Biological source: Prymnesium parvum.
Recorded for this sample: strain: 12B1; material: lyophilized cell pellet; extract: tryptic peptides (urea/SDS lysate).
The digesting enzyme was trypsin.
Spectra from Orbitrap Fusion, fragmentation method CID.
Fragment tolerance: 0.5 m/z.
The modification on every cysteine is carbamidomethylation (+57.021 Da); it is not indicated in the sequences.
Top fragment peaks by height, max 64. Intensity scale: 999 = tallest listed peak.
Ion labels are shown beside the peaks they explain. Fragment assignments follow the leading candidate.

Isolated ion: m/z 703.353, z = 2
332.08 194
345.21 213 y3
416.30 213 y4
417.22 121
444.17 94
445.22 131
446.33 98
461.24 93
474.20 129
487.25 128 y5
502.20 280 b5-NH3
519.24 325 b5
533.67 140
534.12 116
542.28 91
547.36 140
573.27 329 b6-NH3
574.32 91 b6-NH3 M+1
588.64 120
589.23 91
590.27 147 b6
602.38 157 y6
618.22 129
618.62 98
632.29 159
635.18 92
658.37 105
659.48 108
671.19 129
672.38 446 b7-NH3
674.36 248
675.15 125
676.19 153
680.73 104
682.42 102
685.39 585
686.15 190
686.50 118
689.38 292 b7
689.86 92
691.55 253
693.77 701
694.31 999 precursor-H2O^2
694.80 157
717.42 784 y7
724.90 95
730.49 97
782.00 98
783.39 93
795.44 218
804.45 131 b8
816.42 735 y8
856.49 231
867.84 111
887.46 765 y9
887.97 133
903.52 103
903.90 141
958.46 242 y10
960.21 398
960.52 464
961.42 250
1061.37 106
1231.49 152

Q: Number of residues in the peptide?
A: 14 amino acid residues.

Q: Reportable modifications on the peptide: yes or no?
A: No.

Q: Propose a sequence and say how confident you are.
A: GLYNAAVDDAAGIR [0.99]